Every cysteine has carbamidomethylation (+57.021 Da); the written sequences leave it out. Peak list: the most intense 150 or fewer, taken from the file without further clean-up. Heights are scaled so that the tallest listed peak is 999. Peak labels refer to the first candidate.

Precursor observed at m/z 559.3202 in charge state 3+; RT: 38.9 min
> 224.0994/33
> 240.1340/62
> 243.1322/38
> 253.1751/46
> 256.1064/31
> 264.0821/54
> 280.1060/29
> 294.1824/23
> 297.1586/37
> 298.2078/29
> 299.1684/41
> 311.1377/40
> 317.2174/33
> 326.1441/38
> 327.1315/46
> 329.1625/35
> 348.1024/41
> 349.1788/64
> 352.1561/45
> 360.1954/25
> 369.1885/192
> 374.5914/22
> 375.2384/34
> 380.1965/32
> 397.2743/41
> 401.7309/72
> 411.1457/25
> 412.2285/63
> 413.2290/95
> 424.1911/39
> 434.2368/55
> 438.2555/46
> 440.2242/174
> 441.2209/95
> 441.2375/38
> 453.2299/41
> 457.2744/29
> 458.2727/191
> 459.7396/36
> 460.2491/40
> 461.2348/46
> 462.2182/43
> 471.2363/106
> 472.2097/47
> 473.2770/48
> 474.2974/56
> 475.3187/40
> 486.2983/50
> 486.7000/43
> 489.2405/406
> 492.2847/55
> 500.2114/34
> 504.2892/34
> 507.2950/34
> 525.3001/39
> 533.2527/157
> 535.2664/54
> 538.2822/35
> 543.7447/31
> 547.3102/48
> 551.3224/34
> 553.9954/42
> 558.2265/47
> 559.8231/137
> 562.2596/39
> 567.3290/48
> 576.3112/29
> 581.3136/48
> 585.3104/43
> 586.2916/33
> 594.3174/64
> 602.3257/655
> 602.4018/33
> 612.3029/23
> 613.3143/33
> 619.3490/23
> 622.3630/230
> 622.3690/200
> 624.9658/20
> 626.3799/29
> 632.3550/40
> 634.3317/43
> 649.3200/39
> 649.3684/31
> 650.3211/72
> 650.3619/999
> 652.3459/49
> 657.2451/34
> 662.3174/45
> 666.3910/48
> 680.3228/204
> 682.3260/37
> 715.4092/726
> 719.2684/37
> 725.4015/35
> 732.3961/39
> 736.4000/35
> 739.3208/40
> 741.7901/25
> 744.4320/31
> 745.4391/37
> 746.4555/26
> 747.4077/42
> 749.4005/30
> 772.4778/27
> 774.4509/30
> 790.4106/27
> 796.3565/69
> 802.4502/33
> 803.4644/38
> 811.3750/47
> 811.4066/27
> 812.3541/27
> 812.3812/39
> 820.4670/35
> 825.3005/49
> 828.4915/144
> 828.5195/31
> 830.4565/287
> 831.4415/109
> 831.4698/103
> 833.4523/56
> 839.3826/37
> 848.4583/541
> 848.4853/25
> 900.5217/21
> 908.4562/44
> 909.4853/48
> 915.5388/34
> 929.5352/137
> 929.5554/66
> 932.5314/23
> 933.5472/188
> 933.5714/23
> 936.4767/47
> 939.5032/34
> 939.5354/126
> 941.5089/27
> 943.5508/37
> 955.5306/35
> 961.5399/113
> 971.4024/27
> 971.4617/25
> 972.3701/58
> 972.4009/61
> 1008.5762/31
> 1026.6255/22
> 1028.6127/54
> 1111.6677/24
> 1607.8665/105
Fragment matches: 243.1322 [IE internal], 352.1561 [b3-NH3], 360.1954 [y3], 369.1885 [b3], 412.2285 [a4], 440.2242 [b4], 471.2363 [y4-H2O], 472.2097 [y4-NH3], 489.2405 [y4], 602.3257 [y5], 622.3630 [a6], 632.3550 [b6-H2O], 650.3619 [b6], 715.4092 [y6], 747.4077 [b7], 820.4670 [a8], 828.4915 [y7], 830.4565 [b8-H2O], 831.4415 [b8-NH3], 848.4583 [b8], 929.5352 [y8], 933.5472 [a9], 961.5399 [b9], 1008.5762 [y9-H2O]
Interpretation: RPDAPLPTILIENAR, probability 99%
Modifications: none
Molecular formula: C74H126N22O22
Calculated mass: 1674.9417 Da
Precursor mass error: -1.7 ppm
Explained intensity: 48%
Bonds covered: 9 of 14
Protein: DctA-YdbH superfamily protein (CCNA_03665, A0A0H3CCS4)
Residues: 157-171
Organism: Caulobacter vibrioides
Observed mass: 1674.939 Da

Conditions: Species sampled: Caulobacter vibrioides NA1000. Proteolysis was carried out with trypsin. The spectra were recorded on timsTOF Pro.